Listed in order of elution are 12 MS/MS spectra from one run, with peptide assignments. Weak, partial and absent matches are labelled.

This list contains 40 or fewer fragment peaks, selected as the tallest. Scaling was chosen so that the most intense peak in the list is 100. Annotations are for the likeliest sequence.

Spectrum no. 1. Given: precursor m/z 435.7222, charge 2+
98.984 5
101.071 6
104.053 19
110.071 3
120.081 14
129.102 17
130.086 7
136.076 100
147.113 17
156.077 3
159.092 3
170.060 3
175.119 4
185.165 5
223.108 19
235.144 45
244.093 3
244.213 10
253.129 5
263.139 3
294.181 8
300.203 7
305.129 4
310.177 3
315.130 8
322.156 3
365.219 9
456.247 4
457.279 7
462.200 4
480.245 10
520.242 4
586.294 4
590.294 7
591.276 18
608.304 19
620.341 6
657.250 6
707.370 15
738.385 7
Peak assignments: {"147.113": "y1 +K", "294.181": "y2 +F", "365.219": "y3 +A", "480.245": "y4 +D", "608.304": "y5 +Q", "707.370": "y6 +V", "263.139": "b2 +YV", "129.102": "y1-H2O", "130.086": "y1-NH3", "590.294": "y5-H2O", "591.276": "y5-NH3", "235.144": "a2", "244.093": "int. QD", "315.130": "int. QDA", "462.200": "int. QDAF", "101.071": "imm Q", "120.081": "imm F", "136.076": "imm Y"}
Candidate peptides:
1. YVQDAFK, very strong
Theoretical neutral mass: 869.4283 Da
Backbone bonds with an ion: 6 of 6
Species: Entamoeba histolytica
Precursor neutral mass: 869.430 Da

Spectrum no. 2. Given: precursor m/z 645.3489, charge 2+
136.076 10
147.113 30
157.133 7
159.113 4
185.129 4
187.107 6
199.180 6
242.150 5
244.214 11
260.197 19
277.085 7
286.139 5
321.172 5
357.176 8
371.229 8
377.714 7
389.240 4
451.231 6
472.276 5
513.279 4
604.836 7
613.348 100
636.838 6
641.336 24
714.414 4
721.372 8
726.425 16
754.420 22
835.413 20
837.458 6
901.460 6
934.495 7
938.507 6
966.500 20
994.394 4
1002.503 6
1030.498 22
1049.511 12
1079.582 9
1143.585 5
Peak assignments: {"147.113": "y1 +K", "260.197": "y2 +L", "389.240": "y3 +E", "513.279": "b5", "641.336": "b6 +Q", "321.172": "b6^2", "754.420": "b7 +I", "377.714": "b7^2", "901.460": "b8 +M[Oxidation]", "451.231": "b8^2", "1030.498": "b9 +E", "1143.585": "b10 +L", "371.229": "y3-H2O", "472.276": "y4-CH4SO", "837.458": "b8-CH4SO", "966.500": "b9-CH4SO", "1079.582": "b10-CH4SO", "726.425": "a7", "1002.503": "a9", "613.348": "parent-CH4SO^2", "636.838": "parent-NH3^2", "357.176": "int. GGEL"}
Candidate peptides:
1. RGGELQIM[Oxidation]ELK, very strong
Theoretical neutral mass: 1288.6809 Da
Backbone bonds with an ion: 6 of 10
Species: Entamoeba histolytica
Precursor neutral mass: 1288.683 Da

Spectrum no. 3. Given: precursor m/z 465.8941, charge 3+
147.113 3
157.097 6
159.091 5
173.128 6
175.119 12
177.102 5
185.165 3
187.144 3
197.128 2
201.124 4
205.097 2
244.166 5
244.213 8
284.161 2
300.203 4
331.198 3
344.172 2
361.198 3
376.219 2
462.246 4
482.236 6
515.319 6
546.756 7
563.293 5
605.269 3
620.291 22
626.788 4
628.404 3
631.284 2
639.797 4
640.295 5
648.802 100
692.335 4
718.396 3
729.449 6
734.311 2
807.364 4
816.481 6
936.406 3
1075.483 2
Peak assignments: {"175.119": "y1 +R", "361.198": "y2 +W", "462.246": "y3 +T", "563.293": "y4 +T", "692.335": "y5 +E", "807.364": "y6 +D", "482.236": "y7^2 +R", "546.756": "y8^2 +E", "620.291": "y9^2 +F", "648.802": "y10^2 +G", "157.097": "b2 +VG", "344.172": "y2-NH3", "1075.483": "y8-NH3", "639.797": "y10-H2O^2", "640.295": "y10-NH3^2", "177.102": "int. GF-CO", "205.097": "int. GF", "159.091": "imm W"}
Candidate peptides:
1. VGFERDETTWR, very strong
Theoretical neutral mass: 1394.6579 Da
Backbone bonds with an ion: 10 of 10
Precursor neutral mass: 1394.660 Da
Probable co-eluting peptide: LSTILASPK, 2+, precursor 465.29. Ions: y1 147.113, b2 201.124, y2 244.166, y3 331.198, y5 515.319, y6 628.404, y7 729.449, y8 816.481

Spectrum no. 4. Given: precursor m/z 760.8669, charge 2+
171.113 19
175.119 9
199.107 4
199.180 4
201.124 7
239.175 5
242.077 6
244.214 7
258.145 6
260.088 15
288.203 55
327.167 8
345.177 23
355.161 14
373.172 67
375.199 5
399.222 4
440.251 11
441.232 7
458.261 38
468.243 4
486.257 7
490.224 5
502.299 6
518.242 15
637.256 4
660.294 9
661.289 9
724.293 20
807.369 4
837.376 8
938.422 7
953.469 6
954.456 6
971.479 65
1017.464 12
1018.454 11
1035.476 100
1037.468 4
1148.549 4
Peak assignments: {"375.199": "y4", "490.224": "y5 +D", "637.256": "y6 +M[Oxidation]", "724.293": "y7 +S", "837.376": "y8 +I", "938.422": "y9 +T", "1035.476": "y10 +P", "518.242": "y10^2", "1148.549": "y11 +I", "171.113": "b2 +IG", "258.145": "b3 +S", "373.172": "b4 +D", "486.257": "b5 +I", "660.294": "y7-CH4SO", "971.479": "y10-CH4SO", "1017.464": "y10-H2O", "1018.454": "y10-NH3", "355.161": "b4-H2O", "468.243": "b5-H2O", "345.177": "a4", "458.261": "a5", "199.107": "int. PT", "201.124": "int. IS", "242.077": "int. GSD-H2O", "260.088": "int. GSD", "399.222": "int. PTIS", "661.289": "int. PTISM[Oxidation]D"}
Candidate peptides:
1. IGSDIPTISM[Oxidation]DGNGK, very strong
Theoretical neutral mass: 1519.7188 Da
Backbone bonds with an ion: 10 of 14
Species: Entamoeba histolytica
Precursor neutral mass: 1519.719 Da

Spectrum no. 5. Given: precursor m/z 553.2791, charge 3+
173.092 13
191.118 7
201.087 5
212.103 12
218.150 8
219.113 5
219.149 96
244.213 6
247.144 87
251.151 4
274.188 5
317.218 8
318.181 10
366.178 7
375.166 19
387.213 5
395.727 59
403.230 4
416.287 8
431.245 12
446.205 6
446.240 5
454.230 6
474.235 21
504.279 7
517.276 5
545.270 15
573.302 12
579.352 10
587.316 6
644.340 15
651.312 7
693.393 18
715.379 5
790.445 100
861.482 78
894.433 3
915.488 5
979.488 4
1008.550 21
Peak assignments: {"274.188": "y2 +VR", "403.230": "y3 +E", "504.279": "y4 +T", "651.312": "y5 +M[Oxidation]", "979.488": "y8 +QSL", "201.087": "b2 +AE", "894.433": "b8", "587.316": "y5-CH4SO", "915.488": "y8-CH4SO", "173.092": "a2"}
Candidate peptides:
1. AEDIHIQSLM[Oxidation]TEVR, strong
Theoretical neutral mass: 1656.8141 Da
Backbone bonds with an ion: 7 of 13
Species: Entamoeba histolytica
Precursor neutral mass: 1656.815 Da

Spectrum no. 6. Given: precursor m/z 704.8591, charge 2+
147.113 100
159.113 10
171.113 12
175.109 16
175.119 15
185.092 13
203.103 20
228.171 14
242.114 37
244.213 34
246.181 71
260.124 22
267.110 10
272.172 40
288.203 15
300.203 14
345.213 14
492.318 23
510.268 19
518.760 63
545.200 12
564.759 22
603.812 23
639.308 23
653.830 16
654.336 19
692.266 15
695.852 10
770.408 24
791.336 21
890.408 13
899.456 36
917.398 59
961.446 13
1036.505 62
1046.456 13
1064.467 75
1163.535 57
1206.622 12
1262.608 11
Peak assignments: {"147.113": "y1 +K", "246.181": "y2 +V", "492.318": "y4 +FV", "770.408": "y6 +YD", "899.456": "y7 +E", "1036.505": "y8 +H", "518.760": "y8^2", "1206.622": "y10 +GI", "603.812": "y10^2", "654.336": "y11^2 +T", "203.103": "b2 +TT", "260.124": "b3 +G", "510.268": "b5 +IH", "639.308": "b6 +E", "917.398": "b8 +YD", "1064.467": "b9 +F", "1163.535": "b10 +V", "1262.608": "b11 +V", "228.171": "y2-H2O", "185.092": "b2-H2O", "242.114": "b3-H2O", "1046.456": "b9-H2O", "175.109": "a2", "695.852": "parent-H2O^2", "171.113": "int. GI", "267.110": "int. HE", "545.200": "int. HEYD"}
Candidate peptides:
1. TTGIHEYDFVVK, very strong
Theoretical neutral mass: 1407.7034 Da
Backbone bonds with an ion: 10 of 11
Species: Entamoeba histolytica
Precursor neutral mass: 1407.704 Da

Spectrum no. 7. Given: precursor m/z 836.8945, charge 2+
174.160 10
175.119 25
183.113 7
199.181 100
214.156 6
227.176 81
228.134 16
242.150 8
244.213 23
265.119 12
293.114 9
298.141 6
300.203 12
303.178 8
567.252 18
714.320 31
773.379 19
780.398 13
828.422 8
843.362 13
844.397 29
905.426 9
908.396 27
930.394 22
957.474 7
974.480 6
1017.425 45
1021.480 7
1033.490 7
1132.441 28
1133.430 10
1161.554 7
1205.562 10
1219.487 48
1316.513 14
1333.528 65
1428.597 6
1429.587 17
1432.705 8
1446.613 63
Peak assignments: {"175.119": "y1 +R", "567.252": "y5", "714.320": "y6 +F", "843.362": "y7 +E", "930.394": "y8 +S", "1017.425": "y9 +S", "1219.487": "y11 +SD", "1333.528": "y12 +N", "1446.613": "y13 +L", "227.176": "b2 +II", "1316.513": "y12-NH3", "1428.597": "y13-H2O", "1429.587": "y13-NH3", "199.181": "a2", "228.134": "int. LN"}
Candidate peptides:
1. IILNSDSSEFGGYDR, very strong
Theoretical neutral mass: 1671.7740 Da
Backbone bonds with an ion: 9 of 14
Precursor neutral mass: 1671.774 Da

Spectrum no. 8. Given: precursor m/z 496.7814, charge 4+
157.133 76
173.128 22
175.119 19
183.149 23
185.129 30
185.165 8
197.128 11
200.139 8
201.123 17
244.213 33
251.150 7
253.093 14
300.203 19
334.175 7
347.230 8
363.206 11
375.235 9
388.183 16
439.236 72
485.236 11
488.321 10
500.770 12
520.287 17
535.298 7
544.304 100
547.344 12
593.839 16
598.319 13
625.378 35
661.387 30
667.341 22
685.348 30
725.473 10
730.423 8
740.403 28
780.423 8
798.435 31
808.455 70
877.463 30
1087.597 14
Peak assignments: {"175.119": "y1 +R", "375.235": "y3 +IS", "488.321": "y4 +L", "625.378": "y5 +H", "740.403": "y6 +D", "877.463": "y7 +H", "439.236": "y7^2", "1087.597": "y9 +PI", "544.304": "y9^2", "363.206": "y9^3", "593.839": "y10^2 +V", "388.183": "b4", "485.236": "b5 +P", "598.319": "b6 +L", "685.348": "b7 +S", "798.435": "b8 +I", "535.298": "y9-H2O^2", "667.341": "b7-H2O", "334.175": "b7-H2O^2", "780.423": "b8-H2O", "173.128": "int. LS-CO", "197.128": "int. VP", "201.123": "int. LS", "251.150": "int. IH", "253.093": "int. HD"}
Candidate peptides:
1. KSDGPLSIVPIHDHLISR, very strong
Theoretical neutral mass: 1983.0902 Da
Backbone bonds with an ion: 12 of 17
Species: Entamoeba histolytica
Precursor neutral mass: 1983.096 Da
Probable co-eluting peptide: ALFNSITVK, 2+, precursor 496.79. Ions: b2 185.129, y3 347.230, y5 547.344, y6 661.387, y7 808.455

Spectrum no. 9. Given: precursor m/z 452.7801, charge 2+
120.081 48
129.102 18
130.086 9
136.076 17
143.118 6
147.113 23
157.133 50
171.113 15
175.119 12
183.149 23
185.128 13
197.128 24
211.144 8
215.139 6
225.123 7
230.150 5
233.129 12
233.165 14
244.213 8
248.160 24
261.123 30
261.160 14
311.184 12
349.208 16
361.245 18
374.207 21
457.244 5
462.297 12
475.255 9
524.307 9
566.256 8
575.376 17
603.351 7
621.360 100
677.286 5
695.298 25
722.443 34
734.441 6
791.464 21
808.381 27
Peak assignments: {"147.113": "y1 +K", "248.160": "y2 +T", "361.245": "y3 +L", "524.307": "y4 +Y", "621.360": "y5 +P", "311.184": "y5^2", "734.441": "y6 +I", "791.464": "y7 +G", "171.113": "b2 +LG", "129.102": "y1-H2O", "130.086": "y1-NH3", "230.150": "y2-H2O", "603.351": "y5-H2O", "143.118": "a2", "374.207": "int. IPY", "475.255": "int. PYLT", "136.076": "imm Y"}
Candidate peptides:
1. LGIPYLTK, very strong
Theoretical neutral mass: 903.5430 Da
Backbone bonds with an ion: 7 of 7
Species: Entamoeba histolytica
Precursor neutral mass: 903.546 Da

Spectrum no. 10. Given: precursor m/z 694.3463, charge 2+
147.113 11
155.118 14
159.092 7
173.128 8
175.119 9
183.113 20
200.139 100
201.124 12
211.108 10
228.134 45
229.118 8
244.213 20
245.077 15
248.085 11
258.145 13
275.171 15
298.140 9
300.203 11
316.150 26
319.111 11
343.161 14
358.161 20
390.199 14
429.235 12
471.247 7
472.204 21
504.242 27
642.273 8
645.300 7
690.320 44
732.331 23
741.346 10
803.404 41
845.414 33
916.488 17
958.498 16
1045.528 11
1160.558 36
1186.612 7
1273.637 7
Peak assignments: {"147.113": "y1 +K", "275.171": "y2 +Q", "390.199": "y3 +D", "504.242": "y4 +N", "690.320": "y5 +W", "803.404": "y6 +L", "916.488": "y7 +I", "1045.528": "y8 +E", "1160.558": "y9 +D", "1273.637": "y10 +L", "228.134": "b2 +NL", "343.161": "b3 +D", "472.204": "b4 +E", "258.145": "y2-NH3", "211.108": "b2-NH3", "200.139": "a2", "201.124": "int. LD-CO", "229.118": "int. LD", "245.077": "int. DE", "358.161": "int. LDE", "471.247": "int. LDEI", "159.092": "imm W"}
Candidate peptides:
1. NLDEILWNDQK, very strong
Theoretical neutral mass: 1386.6779 Da
Backbone bonds with an ion: 10 of 10
Species: Entamoeba histolytica
Precursor neutral mass: 1386.678 Da

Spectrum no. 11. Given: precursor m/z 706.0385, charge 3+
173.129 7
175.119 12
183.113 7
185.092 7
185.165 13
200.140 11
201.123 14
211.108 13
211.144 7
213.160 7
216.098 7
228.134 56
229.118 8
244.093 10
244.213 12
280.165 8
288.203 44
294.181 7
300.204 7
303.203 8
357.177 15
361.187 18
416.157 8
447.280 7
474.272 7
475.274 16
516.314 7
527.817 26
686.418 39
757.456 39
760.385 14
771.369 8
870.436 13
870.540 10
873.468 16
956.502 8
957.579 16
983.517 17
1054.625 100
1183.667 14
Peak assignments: {"303.203": "y3 +GVK", "760.385": "y7", "873.468": "y8 +L", "213.160": "b2 +VL", "870.436": "b7", "983.517": "b8 +L", "956.502": "y9-CH4SO", "185.165": "a2"}
Candidate peptides:
1. VLDYHIELIM[Oxidation]LDNLDGVK, strong
Theoretical neutral mass: 2115.0922 Da
Backbone bonds with an ion: 6 of 17
Species: Entamoeba histolytica
Precursor neutral mass: 2115.094 Da
Probable co-eluting peptide: LNEPSLAGLIDIR, 2+, precursor 705.90. Ions: y1 175.119, b2 228.134, y2 288.203, b3 357.177, y4 516.314, y6 686.418, y7 757.456, y8 870.540, y9 957.579, y10 1054.625, y11 1183.667

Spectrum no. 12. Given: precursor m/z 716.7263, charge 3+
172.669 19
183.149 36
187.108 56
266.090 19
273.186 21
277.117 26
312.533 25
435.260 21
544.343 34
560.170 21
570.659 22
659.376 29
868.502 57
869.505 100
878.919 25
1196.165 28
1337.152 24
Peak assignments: {"544.343": "y5", "659.376": "y6 +D", "869.505": "y8 +PI", "435.260": "y8^2", "187.108": "a2", "277.117": "int. FE"}
Candidate peptides:
1. DVFVNTITLFEPIDGVIQK, weak
Precursor neutral mass: 2147.157 Da

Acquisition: The sample was sourced from Entamoeba histolytica HM-1:IMSS. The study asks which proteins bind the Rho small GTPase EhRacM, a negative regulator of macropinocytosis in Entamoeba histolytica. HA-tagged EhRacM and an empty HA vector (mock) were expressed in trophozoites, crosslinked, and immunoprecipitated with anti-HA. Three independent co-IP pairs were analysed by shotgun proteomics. The sample: strain: HM-1:IMSS; material: trophozoites; genotype: HA-EhRacM overexpression; treatment: DSP crosslinking; medium: BIS medium; extract: anti-HA co-immunoprecipitation eluate. Digestion enzyme: trypsin. Which instrument? Orbitrap Fusion Lumos.